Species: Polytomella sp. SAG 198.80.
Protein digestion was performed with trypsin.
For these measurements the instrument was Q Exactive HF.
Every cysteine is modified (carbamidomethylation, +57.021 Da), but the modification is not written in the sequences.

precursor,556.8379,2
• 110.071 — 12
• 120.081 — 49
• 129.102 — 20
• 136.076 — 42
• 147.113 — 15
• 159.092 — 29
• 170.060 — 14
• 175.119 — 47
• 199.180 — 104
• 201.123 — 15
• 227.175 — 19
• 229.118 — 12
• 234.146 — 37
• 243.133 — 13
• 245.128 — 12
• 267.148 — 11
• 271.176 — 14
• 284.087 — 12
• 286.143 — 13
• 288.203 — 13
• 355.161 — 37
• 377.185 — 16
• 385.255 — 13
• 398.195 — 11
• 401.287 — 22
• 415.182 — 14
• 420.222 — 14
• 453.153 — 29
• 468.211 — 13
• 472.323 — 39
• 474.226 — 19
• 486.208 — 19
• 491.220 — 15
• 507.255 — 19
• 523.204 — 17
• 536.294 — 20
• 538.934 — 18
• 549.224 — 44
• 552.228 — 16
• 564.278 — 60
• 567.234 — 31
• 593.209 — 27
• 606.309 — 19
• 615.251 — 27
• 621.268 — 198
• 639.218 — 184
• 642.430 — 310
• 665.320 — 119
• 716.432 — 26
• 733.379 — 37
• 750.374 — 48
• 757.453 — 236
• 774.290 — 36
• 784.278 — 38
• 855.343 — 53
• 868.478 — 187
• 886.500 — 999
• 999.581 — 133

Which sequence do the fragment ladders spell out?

The precursor m/z of 556.8379 at charge 2+ translates to a neutral mass of 1111.661 Da.

y series read C-terminus first; origin at water plus a proton (19.018):
y1 175.119: +156.101 = R
y2 288.203: +113.084 = L/I
y3 401.287: +113.084 = L/I
y4 472.323: +71.036 = A
y6 642.430: +170.107 = a gap, perhaps A + V, or G + L/I
y7 757.453: +115.023 = D
y8 886.500: +129.047 = E
y9 999.581: +113.081 = L/I
Gap from the last y ion to MH+: 113.09 = L/I

That gives LLED<170.107>ALLR; these steps do not settle the rest. I and L are not distinguished.

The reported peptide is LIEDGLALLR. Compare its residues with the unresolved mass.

GL weighs 170.106, for the gap of 170.107.
The whole peptide comes to 1111.660 Da, against 1111.661 measured.

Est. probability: 99%
Fragment matches:
y1 +R	175.119
y2 +L	288.203
y3 +L	401.287
y4 +A	472.323
y6 +GL	642.430
y7 +D	757.453
y8 +E	886.500
y9 +I	999.581
b2 +LI	227.175
y2-NH3	271.176
a2	199.180
int. IE	243.133
int. IEDG	415.182